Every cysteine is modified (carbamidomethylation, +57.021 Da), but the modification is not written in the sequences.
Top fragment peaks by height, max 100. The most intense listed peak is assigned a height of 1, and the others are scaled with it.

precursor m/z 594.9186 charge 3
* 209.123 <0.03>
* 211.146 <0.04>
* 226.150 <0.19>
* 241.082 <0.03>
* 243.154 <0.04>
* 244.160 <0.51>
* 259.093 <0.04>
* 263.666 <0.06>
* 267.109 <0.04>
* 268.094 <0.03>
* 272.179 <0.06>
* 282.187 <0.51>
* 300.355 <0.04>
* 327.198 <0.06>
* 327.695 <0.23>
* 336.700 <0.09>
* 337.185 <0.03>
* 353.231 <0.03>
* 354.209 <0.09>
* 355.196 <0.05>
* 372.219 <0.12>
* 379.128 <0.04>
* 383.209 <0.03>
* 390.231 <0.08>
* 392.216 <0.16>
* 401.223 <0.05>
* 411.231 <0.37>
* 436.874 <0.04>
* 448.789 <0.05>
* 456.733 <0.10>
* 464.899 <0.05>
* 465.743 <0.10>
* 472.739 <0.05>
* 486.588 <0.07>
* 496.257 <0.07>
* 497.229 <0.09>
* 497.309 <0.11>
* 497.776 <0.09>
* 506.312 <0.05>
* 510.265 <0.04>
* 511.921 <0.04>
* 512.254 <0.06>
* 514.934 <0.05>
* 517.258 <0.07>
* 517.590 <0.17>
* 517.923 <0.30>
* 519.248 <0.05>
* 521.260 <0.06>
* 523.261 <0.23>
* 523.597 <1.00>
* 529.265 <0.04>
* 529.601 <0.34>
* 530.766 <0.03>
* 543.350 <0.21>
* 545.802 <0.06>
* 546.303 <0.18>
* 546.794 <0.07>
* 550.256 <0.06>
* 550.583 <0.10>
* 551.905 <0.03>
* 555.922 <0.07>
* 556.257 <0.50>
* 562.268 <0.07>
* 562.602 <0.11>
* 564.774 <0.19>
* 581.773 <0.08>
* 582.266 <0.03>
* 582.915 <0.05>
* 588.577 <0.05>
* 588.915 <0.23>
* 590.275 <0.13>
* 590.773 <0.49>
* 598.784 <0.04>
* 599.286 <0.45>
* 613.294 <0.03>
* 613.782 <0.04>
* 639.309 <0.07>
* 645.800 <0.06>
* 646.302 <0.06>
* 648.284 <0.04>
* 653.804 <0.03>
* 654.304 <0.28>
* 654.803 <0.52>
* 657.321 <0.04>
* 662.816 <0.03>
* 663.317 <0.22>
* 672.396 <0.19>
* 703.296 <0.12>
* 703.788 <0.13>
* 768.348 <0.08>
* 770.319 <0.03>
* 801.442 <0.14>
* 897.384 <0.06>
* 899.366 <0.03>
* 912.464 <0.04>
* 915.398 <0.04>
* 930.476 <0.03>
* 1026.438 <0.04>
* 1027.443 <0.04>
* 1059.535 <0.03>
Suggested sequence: EK(+4.03)QS(+79.97)S(+79.97)EEEEK(+4.03)ETR(+6.02)
Reliability: 99%
Modified residues: a SILAC label on K2, phosphorylation on S4, phosphorylation on S5, a SILAC label on K10 and a heavy SILAC label on R13
Theoretical neutral mass: 1781.7305 Da
Precursor mass error: +2.0 ppm
Matched intensity: 32%
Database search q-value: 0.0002
Species: Homo sapiens
Matched peaks: 244.160 b(2)-H2O; 263.666 y(4)-NH3 2+; 272.179 y(4) 2+; 282.187 y(2); 327.695 y(5)-H2O 2+; 336.700 y(5) 2+; 372.219 b(3)-H2O; 390.231 b(3); 392.216 y(6)-H2O 2+; 401.223 y(6) 2+; 411.231 y(3); 456.733 y(7)-H2O 2+; 465.743 y(7) 2+; 521.260 y(8)-H2O 2+; 543.350 y(4); 551.905 y(12) 3+; 562.268 p-H3PO4 3+; 562.602 p-H3PO4 3+ isotope; 564.774 y(9)-H3PO4 2+; 588.915 p-H2O 3+; 648.284 y(10)-H3PO4 2+; 672.396 y(5); 801.442 y(6); 912.464 y(7)-H2O; 930.476 y(7); 1059.535 y(8)

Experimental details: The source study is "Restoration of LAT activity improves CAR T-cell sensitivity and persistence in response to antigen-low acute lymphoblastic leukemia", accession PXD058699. Taxon: Homo sapiens. The sample: strain: Jurkat (CD22BBz CAR clone) co-incubated with NALM6; material: cells; time: 15 min co-incubation; extract: phosphopeptides (TiO2 and Fe-NTA enrichment); fraction: high pH fraction 11. The peptides result from digestion with trypsin. Fragmentation by HCD; spectra measured on Q Exactive HF-X.